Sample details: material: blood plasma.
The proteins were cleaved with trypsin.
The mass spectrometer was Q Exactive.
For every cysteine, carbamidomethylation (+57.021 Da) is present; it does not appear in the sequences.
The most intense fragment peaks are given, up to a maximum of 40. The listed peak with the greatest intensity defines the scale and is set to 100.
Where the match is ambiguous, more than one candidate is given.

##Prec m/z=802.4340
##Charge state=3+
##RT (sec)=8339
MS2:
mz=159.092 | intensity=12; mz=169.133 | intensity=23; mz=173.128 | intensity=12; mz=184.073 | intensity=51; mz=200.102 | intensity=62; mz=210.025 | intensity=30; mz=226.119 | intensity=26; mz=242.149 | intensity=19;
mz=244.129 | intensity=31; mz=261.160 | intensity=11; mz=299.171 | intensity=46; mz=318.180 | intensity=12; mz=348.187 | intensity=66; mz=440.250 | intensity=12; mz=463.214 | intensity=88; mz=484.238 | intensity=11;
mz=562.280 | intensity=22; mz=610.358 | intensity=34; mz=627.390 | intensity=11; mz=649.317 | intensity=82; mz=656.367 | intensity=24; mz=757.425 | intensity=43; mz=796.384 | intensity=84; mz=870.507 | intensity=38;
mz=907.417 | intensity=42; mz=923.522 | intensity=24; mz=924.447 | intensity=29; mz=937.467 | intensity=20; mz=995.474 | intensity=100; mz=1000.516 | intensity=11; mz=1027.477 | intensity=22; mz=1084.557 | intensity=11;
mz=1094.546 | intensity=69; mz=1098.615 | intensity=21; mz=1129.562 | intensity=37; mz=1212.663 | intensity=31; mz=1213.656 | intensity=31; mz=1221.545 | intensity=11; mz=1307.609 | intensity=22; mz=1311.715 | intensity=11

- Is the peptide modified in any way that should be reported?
  No.

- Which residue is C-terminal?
  That is lysine (K).

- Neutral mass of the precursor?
  Taking the proton mass 1.00728 off the m/z and then multiplying by 3 gives 2404.280 Da.

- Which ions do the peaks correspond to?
  - 995.474: y10
- 463.214: y5
- 796.384: y8
- 649.317: y7
- 1094.546: y11
- 348.187: y4
- 200.102: int AQ
- 299.171: int VAQ
- 757.425: b7
- 907.417: y9-NH3
- 870.507: b8
- 610.358: b6
- 1213.656: b11 iso1
- 1212.663: b11
- 244.129: b2
- 924.447: y9
- 226.119: b2-H2O
- 656.367: b12++
- 562.280: y6
- 1098.615: b10
- 318.180: int GLF
- 440.250: b4
- 261.160: int LF
- 1311.715: b12

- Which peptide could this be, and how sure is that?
  KDPVGLFLLDNVVAQFSVDGSGK (confidence 0.90)

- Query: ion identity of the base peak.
  m/z 995.474 corresponds to y10, i.e. the last 10 residues (AQFSVDGSGK), charge 1+.

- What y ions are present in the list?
  y4, y5, y6, y7, y8, y9, y10 and y11.

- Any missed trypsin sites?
  Cleavage did not occur after K1; the total is 1.